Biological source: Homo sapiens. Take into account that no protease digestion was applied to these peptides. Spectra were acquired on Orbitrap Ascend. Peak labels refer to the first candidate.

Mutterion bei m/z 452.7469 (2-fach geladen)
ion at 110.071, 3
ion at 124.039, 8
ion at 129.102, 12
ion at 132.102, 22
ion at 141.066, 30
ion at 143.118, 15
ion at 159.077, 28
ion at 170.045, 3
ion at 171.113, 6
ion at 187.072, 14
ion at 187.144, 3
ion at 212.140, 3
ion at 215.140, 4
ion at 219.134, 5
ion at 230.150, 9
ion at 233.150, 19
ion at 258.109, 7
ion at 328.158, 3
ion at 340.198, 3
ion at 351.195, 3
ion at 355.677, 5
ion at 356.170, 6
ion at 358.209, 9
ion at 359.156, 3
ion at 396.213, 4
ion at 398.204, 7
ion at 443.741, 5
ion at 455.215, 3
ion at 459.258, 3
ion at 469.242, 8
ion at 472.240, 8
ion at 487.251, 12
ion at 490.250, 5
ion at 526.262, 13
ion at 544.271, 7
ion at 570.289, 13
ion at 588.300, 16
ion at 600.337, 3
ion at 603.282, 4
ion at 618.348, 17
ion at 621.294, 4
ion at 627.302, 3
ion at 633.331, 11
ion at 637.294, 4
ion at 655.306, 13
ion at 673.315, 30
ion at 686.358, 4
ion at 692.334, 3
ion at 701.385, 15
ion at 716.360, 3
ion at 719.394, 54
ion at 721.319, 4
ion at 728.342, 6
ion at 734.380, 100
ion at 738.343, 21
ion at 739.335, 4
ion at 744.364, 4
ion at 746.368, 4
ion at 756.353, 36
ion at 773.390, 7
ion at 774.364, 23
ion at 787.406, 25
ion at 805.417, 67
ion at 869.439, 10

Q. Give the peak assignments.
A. y1 = 132.102; a2 = 143.118; b2 = 171.113; y2 = 219.134; precursor-H2O++ = 443.741; y6 = 633.331; b7 = 686.358; y7 = 734.380; b8 = 773.390; y8-H2O = 787.406; y8 = 805.417

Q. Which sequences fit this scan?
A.
1. VATNRGSSL (secure)

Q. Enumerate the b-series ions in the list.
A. b2, b7 and b8.